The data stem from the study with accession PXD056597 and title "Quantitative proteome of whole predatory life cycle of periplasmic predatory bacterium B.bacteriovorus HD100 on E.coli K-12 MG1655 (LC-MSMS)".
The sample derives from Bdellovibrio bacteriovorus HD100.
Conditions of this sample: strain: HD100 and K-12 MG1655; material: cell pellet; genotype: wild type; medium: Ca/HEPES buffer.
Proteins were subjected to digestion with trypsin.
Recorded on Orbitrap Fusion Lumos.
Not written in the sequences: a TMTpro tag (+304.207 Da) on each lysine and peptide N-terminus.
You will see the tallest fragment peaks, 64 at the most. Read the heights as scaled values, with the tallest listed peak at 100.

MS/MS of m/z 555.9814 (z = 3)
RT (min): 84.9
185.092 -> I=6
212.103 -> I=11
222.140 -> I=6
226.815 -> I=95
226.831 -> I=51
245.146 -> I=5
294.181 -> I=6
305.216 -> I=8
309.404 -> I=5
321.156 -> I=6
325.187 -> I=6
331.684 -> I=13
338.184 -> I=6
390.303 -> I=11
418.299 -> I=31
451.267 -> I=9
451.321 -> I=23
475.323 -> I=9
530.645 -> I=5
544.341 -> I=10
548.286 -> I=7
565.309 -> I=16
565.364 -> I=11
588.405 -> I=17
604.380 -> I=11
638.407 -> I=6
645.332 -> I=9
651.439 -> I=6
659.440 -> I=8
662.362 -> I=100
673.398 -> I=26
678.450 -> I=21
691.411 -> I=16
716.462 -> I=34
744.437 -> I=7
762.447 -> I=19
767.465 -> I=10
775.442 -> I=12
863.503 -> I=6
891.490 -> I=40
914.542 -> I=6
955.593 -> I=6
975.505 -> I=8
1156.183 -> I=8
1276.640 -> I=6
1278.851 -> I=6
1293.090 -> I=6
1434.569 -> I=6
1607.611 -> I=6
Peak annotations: internal-PN 212.103; tag ion 305.216; y_2-NH3 321.156; internal-IPN 325.187; y_5²⁺ 331.684; y_2 338.184; a_1 390.303; b_1 418.299; y_3 451.267; y_4-NH3 548.286; y_4 565.309; b_2 604.380; y_5-NH3 645.332; y_5 662.362; b_3-H2O 673.398; b_3 691.411; b_4-H2O 744.437; b_4 762.447; y_6 775.442; b_5 891.490
Best match: LWSAEIPNLYR
Reliability: likely
Alternative assignments: LWSAEIPNIYR, unlikely